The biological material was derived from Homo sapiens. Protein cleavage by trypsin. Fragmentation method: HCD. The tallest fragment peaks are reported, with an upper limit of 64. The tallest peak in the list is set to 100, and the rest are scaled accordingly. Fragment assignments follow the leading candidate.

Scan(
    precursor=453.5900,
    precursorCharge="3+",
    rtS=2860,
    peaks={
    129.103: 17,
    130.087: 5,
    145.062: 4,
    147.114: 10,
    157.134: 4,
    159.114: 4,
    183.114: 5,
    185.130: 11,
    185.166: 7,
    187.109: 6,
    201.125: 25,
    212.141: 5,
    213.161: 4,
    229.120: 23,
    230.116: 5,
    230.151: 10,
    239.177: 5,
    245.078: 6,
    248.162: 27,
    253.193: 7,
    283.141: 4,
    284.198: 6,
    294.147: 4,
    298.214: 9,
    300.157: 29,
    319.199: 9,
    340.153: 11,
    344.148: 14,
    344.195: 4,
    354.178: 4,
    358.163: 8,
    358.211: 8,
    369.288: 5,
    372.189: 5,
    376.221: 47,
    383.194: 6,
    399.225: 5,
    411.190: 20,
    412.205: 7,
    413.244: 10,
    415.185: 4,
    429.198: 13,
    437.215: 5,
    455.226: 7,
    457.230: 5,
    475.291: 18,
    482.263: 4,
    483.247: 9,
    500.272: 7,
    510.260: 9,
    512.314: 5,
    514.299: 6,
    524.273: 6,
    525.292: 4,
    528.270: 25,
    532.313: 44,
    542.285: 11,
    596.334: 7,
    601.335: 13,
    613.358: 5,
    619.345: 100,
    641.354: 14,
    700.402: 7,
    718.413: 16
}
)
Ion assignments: 129.103 -> y1-18 | 130.087 -> y1-17 | 145.062 -> int(SG) | 147.114 -> y1 | 157.134 -> int(LA-28) | 159.114 -> int(VS-28) | 185.130 -> int(LA) | 185.166 -> int(LV-28) | 187.109 -> int(VS) | 201.125 -> a2 | 213.161 -> int(LV) | 229.120 -> b2 | 230.116 -> int(GAT) | 230.151 -> y2-18 | 245.078 -> int(ED) | 248.162 -> y2 | 284.198 -> int(ALV) | 298.214 -> int(LAL) | 300.157 -> int(DLA) | 319.199 -> y3 | 340.153 -> int(EDL-18) | 344.148 -> b3 | 358.163 -> int(EDL) | 358.211 -> y4-18 | 376.221 -> y4 | 413.244 -> int(DLAL) | 429.198 -> int(EDLA) | 457.230 -> b4 | 475.291 -> y5 | 500.272 -> a5 | 510.260 -> b5-18 | 514.299 -> y6-18 | 528.270 -> b5 | 532.313 -> y6 | 601.335 -> y7-18 | 613.358 -> a6 | 619.345 -> y7 | 641.354 -> b6 | 700.402 -> y8-18 | 718.413 -> y8
Rank 1: VEDLALVSGVGATK
Assignment confidence: 99%
Modified residues: none
Formula: C59H103N15O21
Calculated monoisotopic mass: 1357.7453 Da
Mass error: +2.1 ppm
Matched intensity: 80%
Bonds covered: 12 of 13
Source protein: Endonuclease/exonuclease/phosphatase family domain-containing protein 1 (EEPD1, Q7L9B9)
Residues: 77-90
Taxon: Homo sapiens
Order not fixed by the main ion series: V1-E2